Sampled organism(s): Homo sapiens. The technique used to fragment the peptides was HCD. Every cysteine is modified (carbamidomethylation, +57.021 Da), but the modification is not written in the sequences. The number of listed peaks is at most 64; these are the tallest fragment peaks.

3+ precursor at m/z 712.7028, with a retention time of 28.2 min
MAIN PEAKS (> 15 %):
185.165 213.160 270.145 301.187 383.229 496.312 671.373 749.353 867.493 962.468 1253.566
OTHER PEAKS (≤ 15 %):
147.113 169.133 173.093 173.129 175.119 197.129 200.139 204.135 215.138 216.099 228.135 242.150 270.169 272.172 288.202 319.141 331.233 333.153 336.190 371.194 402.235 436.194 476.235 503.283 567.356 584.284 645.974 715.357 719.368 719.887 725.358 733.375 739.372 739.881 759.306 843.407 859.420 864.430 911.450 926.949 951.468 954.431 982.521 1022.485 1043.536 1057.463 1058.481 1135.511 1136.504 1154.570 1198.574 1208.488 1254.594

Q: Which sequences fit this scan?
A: LVADLFHDDKDPVPATTPGK (0.99)

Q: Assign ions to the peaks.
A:
y1+: 147.11
y2+: 204.14
y3+: 301.19
y4+: 402.24
y5+: 503.28
y7+: 671.37
y7++: 336.19
y9+: 867.49
y10+: 982.52
y14++: 739.37
y18++: 962.47
b2+: 213.16
b13++: 733.38
b16-NH3++: 859.42
a2+: 185.17
int. PV-CO: 169.13
int. AT: 173.09
int. PV: 197.13
int. PAT: 270.15
int. PATT: 371.19

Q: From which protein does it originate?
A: Unconventional myosin-Vb (MYO5B, Q9ULV0), residues 587 to 606.

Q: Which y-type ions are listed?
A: y1, y2, y3, y4, y5, y7, y9, y10, y14 and y18.

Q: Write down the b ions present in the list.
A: b2 and b13.